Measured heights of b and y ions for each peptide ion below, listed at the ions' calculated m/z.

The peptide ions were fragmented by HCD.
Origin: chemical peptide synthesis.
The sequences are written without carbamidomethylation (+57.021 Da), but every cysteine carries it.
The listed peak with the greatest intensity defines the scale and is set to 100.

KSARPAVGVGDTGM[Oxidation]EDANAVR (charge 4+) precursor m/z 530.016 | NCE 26
175.119  10 "y1";
216.134  1 "b2";
230.137  1 "y4++";
265.656  1 "y5++";
274.187  7 "y2";
306.185  1 "b6++";
323.169  1 "y6++";
345.224  11 "y3";
346.861  1 "b11+++";
355.719  2 "b7++";
380.544  2 "b12+++";
384.230  1 "b8++";
387.691  2 "y7++";
399.551  2 "b13+++";
433.764  7 "b9++";
443.272  1 "b4";
448.563  9 "b14+++";
459.267  27 "y4";
461.208  12 "y8++";
462.275  4 "b10++";
489.719  2 "y9++";
491.577  5 "b15+++";
519.788  23 "b11++";
529.919  4 "b16+++";
530.305  45 "y5";
540.243  1 "y10++";
553.598  1 "b17+++";
570.312  14 "b12++";
598.823  100 "b13++";
611.362  1 "b6";
615.292  3 "b19+++";
645.331  41 "y6";
672.340  27 "b14++";
710.431  2 "b7";
736.862  5 "b15++";
753.846  1 "y15++";
767.452  2 "b8";
774.374  39 "y7";
794.375  7 "b16++";
829.894  2 "b17++";
866.521  1 "b9";
886.915  1 "b18++";
921.409  3 "y8";
922.434  2 "b19++";
923.542  1 "b10";
978.431  1 "y9";
1038.569  1 "b11"

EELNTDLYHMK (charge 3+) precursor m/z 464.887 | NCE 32
147.113  100 "y1";
259.092  25 "b2";
278.153  57 "y2";
346.183  21 "y5++";
403.697  14 "y6++";
415.212  85 "y3";
454.221  27 "y7++";
511.242  18 "y8++";
578.276  88 "y4";
691.360  72 "y5";
806.387  71 "y6";
907.434  45 "y7";
1021.477  23 "y8"

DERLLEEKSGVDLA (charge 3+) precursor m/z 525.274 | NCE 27
203.139  7 "y2";
245.077  2 "b2";
314.177  1 "b5++";
378.698  1 "b6++";
401.178  1 "b3";
514.262  5 "b4";
550.783  2 "b9++";
579.293  2 "b10++";
627.346  9 "b5";
628.828  8 "b11++";
686.341  100 "b12++";
689.383  2 "y7";
729.894  1 "y13++";
742.883  18 "b13++";
756.389  7 "b6";
885.431  7 "b7";
1013.526  3 "b8"

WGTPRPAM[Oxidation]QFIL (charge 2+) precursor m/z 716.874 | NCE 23
244.108  4 "b2";
245.186  15 "y2";
345.156  11 "b3";
392.254  2 "y3";
521.250  16 "b9++";
544.800  5 "y9++";
594.785  100 "b10++";
598.310  8 "b5";
651.327  97 "b11++";
766.399  2 "b7";
835.438  4 "y7";
913.435  6 "b8";
1041.493  11 "b9";
1088.592  12 "y9";
1188.562  28 "b10";
1246.661  3 "y11";
1301.646  2 "b11"

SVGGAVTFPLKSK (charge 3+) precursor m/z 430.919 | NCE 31
147.113  12 "y1";
187.108  34 "b2";
234.145  13 "y2";
244.129  3 "b3";
286.692  16 "y5++";
360.226  9 "y6++";
362.240  17 "y3";
372.188  2 "b5";
410.750  3 "y7++";
460.284  8 "y8++";
471.256  2 "b6";
475.324  8 "y4";
495.803  5 "y9++";
524.313  5 "y10++";
552.824  30 "y11++";
572.377  100 "y5";
602.358  2 "y12++";
719.445  39 "y6";
820.493  72 "y7";
919.561  9 "y8"

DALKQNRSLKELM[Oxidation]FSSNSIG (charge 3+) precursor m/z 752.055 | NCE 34
187.071  93 "b2";
189.123  100 "y2";
300.155  34 "b3";
428.250  9 "b4";
513.788  16 "b9++";
556.309  29 "b5";
577.836  21 "b10++";
642.357  45 "b11++";
698.899  29 "b12++";
772.417  53 "b13++";
826.453  23 "b7";
845.951  28 "b14++";
889.467  36 "b15++";
932.983  26 "b16++";
990.004  37 "b17++";
1026.569  31 "b9";
1033.520  44 "b18++";
1034.546  25 "y18++"

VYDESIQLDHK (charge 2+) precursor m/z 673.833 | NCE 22
147.113  4 "y1";
263.139  41 "b2";
284.172  20 "y2";
378.166  26 "b3";
399.199  18 "y3";
507.209  6 "b4";
512.283  13 "y4";
542.767  46 "y9++";
594.241  4 "b5";
624.299  49 "y10++";
640.341  21 "y5";
707.325  6 "b6";
753.425  16 "y6";
835.383  6 "b7";
840.457  33 "y7";
948.467  5 "b8";
969.500  28 "y8";
1063.494  10 "b9";
1084.527  100 "y9";
1200.553  3 "b10";
1247.590  4 "y10"